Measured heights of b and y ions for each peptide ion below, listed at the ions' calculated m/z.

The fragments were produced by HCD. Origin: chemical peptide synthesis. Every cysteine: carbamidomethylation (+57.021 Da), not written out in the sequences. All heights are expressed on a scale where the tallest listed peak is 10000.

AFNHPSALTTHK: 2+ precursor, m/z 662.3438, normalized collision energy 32
147.11 [1300] = y1 | 219.11 [900] = b2 | 284.17 [1899] = y2 | 470.21 [1400] = b4 | 486.27 [700] = y4 | 496.27 [1600] = y9²⁺ | 553.29 [1500] = y10²⁺ | 626.83 [1000] = y11²⁺
757.42 [1200] = y7 | 838.42 [900] = b8 | 854.47 [10000] = y8 | 991.53 [700] = y9 | 1040.52 [1000] = b10

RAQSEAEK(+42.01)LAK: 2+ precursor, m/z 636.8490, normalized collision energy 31
147.11 [5601] = y1 | 218.15 [6699] = y2 | 331.23 [2500] = y3 | 356.20 [400] = b3 | 471.74 [6699] = b8²⁺ | 501.34 [1500] = y4 | 528.28 [1000] = b9²⁺ | 572.28 [1600] = b5
643.32 [1500] = b6 | 701.42 [400] = y6 | 772.36 [5498] = b7 | 942.46 [10000] = b8 | 1055.55 [7402] = b9 | 1116.59 [300] = y10 | 1126.59 [7500] = b10

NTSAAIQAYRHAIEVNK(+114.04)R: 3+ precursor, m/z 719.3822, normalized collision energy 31
175.12 [300] = y1 | 216.10 [2500] = b2 | 303.13 [200] = b3 | 374.17 [300] = b4 | 445.20 [600] = b5 | 531.30 [200] = y3 | 538.78 [100] = b10²⁺ | 540.80 [200] = y8²⁺
558.29 [100] = b6 | 607.31 [400] = b11²⁺ | 618.85 [400] = y9²⁺ | 630.37 [400] = y4 | 642.83 [600] = b12²⁺ | 699.37 [300] = b13²⁺ | 700.38 [1000] = y10²⁺ | 735.90 [2400] = y11²⁺
759.41 [800] = y5 | 799.93 [4700] = y12²⁺ | 856.47 [4299] = y13²⁺ | 872.49 [900] = y6 | 891.99 [5698] = y14²⁺ | 927.51 [4700] = y15²⁺ | 943.53 [400] = y7 | 971.02 [10000] = y16²⁺
1021.55 [400] = y17²⁺ | 1080.59 [300] = y8

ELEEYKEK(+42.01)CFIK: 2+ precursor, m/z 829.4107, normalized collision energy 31
147.11 [6299] = y1 | 243.13 [5801] = b2 | 260.20 [3401] = y2 | 372.18 [3701] = b3 | 407.27 [1899] = y3 | 497.77 [1700] = y7²⁺ | 501.22 [2400] = b4 | 567.30 [3799] = y4
579.30 [3301] = y8²⁺ | 626.28 [800] = b9²⁺ | 643.83 [1899] = y9²⁺ | 664.28 [1000] = b5 | 708.35 [5601] = y10²⁺ | 737.40 [5698] = y5 | 764.89 [3401] = y11²⁺ | 792.38 [300] = b6
866.44 [9199] = y6 | 921.42 [1400] = b7 | 994.54 [10000] = y7 | 1091.53 [1400] = b8 | 1157.60 [9199] = y8 | 1251.56 [2000] = b9 | 1286.64 [4800] = y9 | 1398.62 [1300] = b10
1415.69 [3701] = y10 | 1511.71 [800] = b11

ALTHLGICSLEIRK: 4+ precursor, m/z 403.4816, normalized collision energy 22
185.13 [600] = b2 | 329.72 [100] = y5²⁺ | 373.23 [200] = y6²⁺ | 396.90 [100] = y10³⁺ | 416.30 [300] = y3 | 442.58 [1100] = y11³⁺ | 453.25 [700] = y7²⁺ | 476.27 [10000] = y12³⁺
509.79 [100] = y8²⁺ | 513.96 [3701] = y13³⁺ | 538.30 [900] = y9²⁺ | 545.34 [800] = y4 | 593.34 [100] = b6 | 594.84 [1300] = y10²⁺ | 658.42 [200] = y5 | 663.37 [300] = y11²⁺
745.46 [200] = y6

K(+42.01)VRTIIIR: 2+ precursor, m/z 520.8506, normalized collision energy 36
175.12 [10000] = y1 | 264.17 [100] = b4²⁺ | 270.18 [1300] = b2 | 288.20 [1000] = y2 | 320.71 [600] = b5²⁺ | 386.26 [500] = y6²⁺ | 401.29 [1100] = y3 | 426.28 [800] = b3
435.80 [500] = y7²⁺ | 514.37 [1000] = y4 | 527.33 [800] = b4 | 615.42 [3301] = y5 | 640.41 [4199] = b5 | 753.50 [7002] = b6 | 771.52 [100] = y6 | 866.58 [3301] = b7

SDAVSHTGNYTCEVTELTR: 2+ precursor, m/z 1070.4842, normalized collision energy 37
175.12 [3601] = y1 | 203.07 [4399] = b2 | 274.10 [10000] = b3 | 373.17 [1100] = b4 | 389.25 [2700] = y3 | 518.29 [1500] = y4 | 597.26 [1700] = b6 | 619.34 [2500] = y5
698.31 [1300] = b7 | 718.41 [2700] = y6 | 840.89 [900] = y14²⁺ | 847.45 [1200] = y7 | 869.37 [1000] = b9 | 1007.48 [2300] = y8 | 1108.53 [2900] = y9 | 1271.59 [2500] = y10
1385.64 [1600] = y11 | 1442.66 [7202] = y12 | 1543.71 [6699] = y13

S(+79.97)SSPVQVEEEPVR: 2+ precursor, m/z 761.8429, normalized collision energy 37
175.12 [1600] = y1 | 255.04 [900] = b2 | 274.19 [100] = y2 | 342.07 [400] = b3 | 371.24 [4600] = y3 | 493.25 [200] = y8²⁺ | 500.28 [2700] = y4 | 591.31 [900] = y10²⁺
629.33 [3301] = y5 | 758.37 [8501] = y6 | 857.44 [8701] = y7 | 985.49 [10000] = y8 | 1084.56 [3301] = y9 | 1181.62 [4500] = y10 | 1268.65 [100] = y11

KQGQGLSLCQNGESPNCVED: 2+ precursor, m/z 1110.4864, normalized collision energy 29
257.16 [500] = b2 | 263.09 [400] = y2 | 442.24 [1200] = b4 | 499.26 [500] = b5 | 522.19 [1600] = y4 | 612.35 [4299] = b6 | 636.23 [400] = y5 | 699.38 [1500] = b7
733.28 [10000] = y6 | 812.46 [3401] = b8 | 820.31 [4600] = y7 | 849.90 [1100] = b16²⁺ | 929.91 [2800] = b17²⁺ | 972.49 [1600] = b9 | 979.45 [900] = b18²⁺ | 1006.38 [500] = y9
1043.97 [500] = b19²⁺ | 1100.55 [2200] = b10 | 1120.42 [500] = y10 | 1214.59 [1801] = b11 | 1248.48 [500] = y11 | 1271.62 [500] = b12 | 1400.66 [2600] = b13 | 1487.69 [1801] = b14

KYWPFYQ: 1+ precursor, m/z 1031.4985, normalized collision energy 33
147.08 [2800] = y1 | 292.17 [700] = b2 | 310.14 [8799] = y2 | 457.21 [1200] = y3 | 478.24 [3601] = b3 | 554.26 [10000] = y4 | 575.30 [500] = b4 | 722.37 [1000] = b5
740.34 [3301] = y5 | 885.43 [1500] = b6

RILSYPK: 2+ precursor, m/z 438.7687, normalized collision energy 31
147.11 [1400] = y1 | 244.17 [6899] = y2 | 383.28 [400] = b3 | 407.23 [300] = y3 | 470.31 [3401] = b4 | 494.26 [100] = y4 | 607.34 [100] = y5 | 633.37 [10000] = b5

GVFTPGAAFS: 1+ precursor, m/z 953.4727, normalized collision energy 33
157.10 [500] = b2 | 253.12 [400] = y2 | 304.17 [1700] = b3 | 324.16 [200] = y3 | 395.19 [200] = y4 | 405.21 [1200] = b4 | 549.27 [10000] = y6 | 630.32 [400] = b7
650.31 [1100] = y7 | 701.36 [800] = b8 | 848.43 [200] = b9

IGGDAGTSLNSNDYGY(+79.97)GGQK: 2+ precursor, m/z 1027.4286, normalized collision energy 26
147.11 [800] = y1 | 332.19 [600] = y3 | 343.16 [1500] = b4 | 389.21 [4399] = y4 | 414.20 [1600] = b5 | 471.22 [700] = b6 | 572.27 [1500] = b7 | 632.24 [1700] = y5
659.30 [700] = b8 | 689.27 [6401] = y6 | 772.38 [2100] = b9 | 820.83 [600] = y15²⁺ | 852.33 [6099] = y7 | 856.35 [3301] = y16²⁺ | 886.43 [1700] = b10 | 942.38 [3301] = y18²⁺
967.36 [2700] = y8 | 970.89 [2800] = y19²⁺ | 1081.40 [3899] = y9 | 1087.50 [700] = b12 | 1168.43 [7100] = y10 | 1202.53 [2600] = b13 | 1282.47 [10000] = y11 | 1365.59 [600] = b14
1395.56 [4900] = y12 | 1482.59 [6602] = y13 | 1640.66 [2200] = y15